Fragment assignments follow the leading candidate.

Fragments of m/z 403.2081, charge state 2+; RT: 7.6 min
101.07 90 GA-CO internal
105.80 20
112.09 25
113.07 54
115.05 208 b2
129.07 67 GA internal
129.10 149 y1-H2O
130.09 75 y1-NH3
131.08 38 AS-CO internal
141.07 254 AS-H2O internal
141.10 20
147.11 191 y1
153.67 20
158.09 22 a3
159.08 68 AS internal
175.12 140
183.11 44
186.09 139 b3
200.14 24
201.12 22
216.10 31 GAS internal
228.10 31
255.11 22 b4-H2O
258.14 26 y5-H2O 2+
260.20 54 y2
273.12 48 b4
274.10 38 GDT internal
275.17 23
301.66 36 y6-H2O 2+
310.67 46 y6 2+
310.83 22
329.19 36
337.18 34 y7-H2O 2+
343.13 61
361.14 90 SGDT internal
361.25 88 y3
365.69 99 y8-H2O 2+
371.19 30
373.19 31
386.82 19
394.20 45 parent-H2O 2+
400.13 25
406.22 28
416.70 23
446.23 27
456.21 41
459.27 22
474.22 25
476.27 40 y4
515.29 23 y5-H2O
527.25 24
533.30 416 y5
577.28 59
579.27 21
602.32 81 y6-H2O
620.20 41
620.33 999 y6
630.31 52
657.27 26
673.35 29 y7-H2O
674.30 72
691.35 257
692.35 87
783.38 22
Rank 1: GGASGDTIK (firm)
Share of listed intensity explained: 71%
Cleavages seen: 7 of 8
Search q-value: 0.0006
Stretches of unproven order: none

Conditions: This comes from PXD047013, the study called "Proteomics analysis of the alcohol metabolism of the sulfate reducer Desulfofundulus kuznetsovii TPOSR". Sample species: Desulfofundulus sp. TPOSR. The sample: strain: TPOSR (DSM 110707); genome: GCF_011393055.1; material: cells; treatment: lactate (20 mM) as electron donor; time: mid-exponential phase. Proteolysis was carried out with trypsin. Mass spectrometer Orbitrap Exploris 480, fragmentation HCD.